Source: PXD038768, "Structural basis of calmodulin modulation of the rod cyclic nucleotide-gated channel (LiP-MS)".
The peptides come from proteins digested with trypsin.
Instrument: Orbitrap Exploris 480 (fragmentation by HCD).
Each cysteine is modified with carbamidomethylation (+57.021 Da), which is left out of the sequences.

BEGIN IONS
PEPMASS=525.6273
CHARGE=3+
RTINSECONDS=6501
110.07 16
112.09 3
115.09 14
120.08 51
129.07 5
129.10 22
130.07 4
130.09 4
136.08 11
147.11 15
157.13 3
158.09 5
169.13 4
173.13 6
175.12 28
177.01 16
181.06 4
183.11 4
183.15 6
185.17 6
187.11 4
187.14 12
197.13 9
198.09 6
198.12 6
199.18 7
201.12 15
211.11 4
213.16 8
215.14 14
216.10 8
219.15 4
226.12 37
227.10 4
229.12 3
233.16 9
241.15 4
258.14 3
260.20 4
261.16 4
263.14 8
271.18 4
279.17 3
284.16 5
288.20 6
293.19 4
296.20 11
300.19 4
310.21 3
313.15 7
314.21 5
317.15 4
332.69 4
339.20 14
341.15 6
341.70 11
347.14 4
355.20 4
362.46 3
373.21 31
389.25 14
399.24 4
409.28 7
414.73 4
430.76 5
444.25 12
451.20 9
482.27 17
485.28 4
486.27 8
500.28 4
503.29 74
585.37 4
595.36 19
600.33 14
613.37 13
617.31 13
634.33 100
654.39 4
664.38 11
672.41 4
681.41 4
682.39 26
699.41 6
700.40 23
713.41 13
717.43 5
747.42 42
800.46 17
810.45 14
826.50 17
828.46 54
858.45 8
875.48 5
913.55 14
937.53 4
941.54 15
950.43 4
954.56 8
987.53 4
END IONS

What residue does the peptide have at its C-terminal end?
R, that is, arginine.

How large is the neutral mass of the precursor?
1573.860 Da, i.e. (m/z − 1.00728) × 3.

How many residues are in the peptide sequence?
Number of residues: 13.

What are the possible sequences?
ELRTLSQLMNTLR (firm, 99%)

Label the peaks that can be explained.
112.09: imm R-NH3, 158.09: y1-NH3, 173.13: int. LS-CO, 175.12: y1, 183.11: int. LS-H2O, 198.09: int. SQ-H2O, 201.12: int. LS, 215.14: a2, 216.10: int. SQ, 271.18: y2-NH3, 288.20: y2, 341.70: b6-H2O²⁺, 347.14: int. MNT, 389.25: y3, 399.24: b3, 414.73: b7²⁺, 482.27: b4-H2O, 485.28: y4-H2O, 486.27: y4-NH3, 500.28: b4, 503.29: y4, 585.37: a5, 595.36: b5-H2O, 613.37: b5, 617.31: y5-NH3, 634.33: y5, 672.41: a6, 682.39: b6-H2O, 700.40: b6, 747.42: y6, 800.46: a7, 810.45: b7-H2O, 828.46: b7, 858.45: y7-NH3, 875.48: y7, 913.55: a8, 941.54: b8

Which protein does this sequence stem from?
Retinal-specific phospholipid-transporting ATPase ABCA4 (ABCA4, F1MWM0), residues 128 to 140.

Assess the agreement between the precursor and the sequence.
The m/z should be 525.6276 in theory, so the error is -0.6 ppm.

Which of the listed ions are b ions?
b3, b4, b5, b6, b7 and b8.

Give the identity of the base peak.
m/z 634.33, ion y5, the last 5 residues (MNTLR), charge 1+.